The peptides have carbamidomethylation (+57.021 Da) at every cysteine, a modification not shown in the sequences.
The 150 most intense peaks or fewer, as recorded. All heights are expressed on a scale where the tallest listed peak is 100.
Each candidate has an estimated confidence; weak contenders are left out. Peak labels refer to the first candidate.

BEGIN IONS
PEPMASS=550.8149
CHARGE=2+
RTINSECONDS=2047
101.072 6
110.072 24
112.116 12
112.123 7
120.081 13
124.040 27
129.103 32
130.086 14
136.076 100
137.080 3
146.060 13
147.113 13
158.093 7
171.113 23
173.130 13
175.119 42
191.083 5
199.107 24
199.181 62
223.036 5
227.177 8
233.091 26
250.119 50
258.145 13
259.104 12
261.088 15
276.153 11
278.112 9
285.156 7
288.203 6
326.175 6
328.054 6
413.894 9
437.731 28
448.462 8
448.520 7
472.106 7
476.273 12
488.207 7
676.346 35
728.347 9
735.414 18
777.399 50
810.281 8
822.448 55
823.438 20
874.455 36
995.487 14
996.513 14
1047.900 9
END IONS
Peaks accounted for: 129.10 -> y1-H2O; 130.09 -> y1-NH3; 147.11 -> y1; 199.18 -> a2; 227.18 -> b2; 258.15 -> y2-H2O; 276.15 -> y2; 437.73 -> y8++; 476.27 -> y4; 676.35 -> y6; 777.40 -> y7; 874.46 -> y8
Peptide call: ILPTAESIEK, probability 0.99
Chemical formula: C49H85N11O17 | Calculated monoisotopic mass: 1099.6125 Da | Error: +2.5 ppm | Matched intensity: 33% | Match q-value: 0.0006 | Observed mass: 1099.615 Da

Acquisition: Experimental condition: organism: Treponema pedis; material: cell pellet. The peptides come from proteins digested with trypsin. For these measurements the instrument was Q Exactive.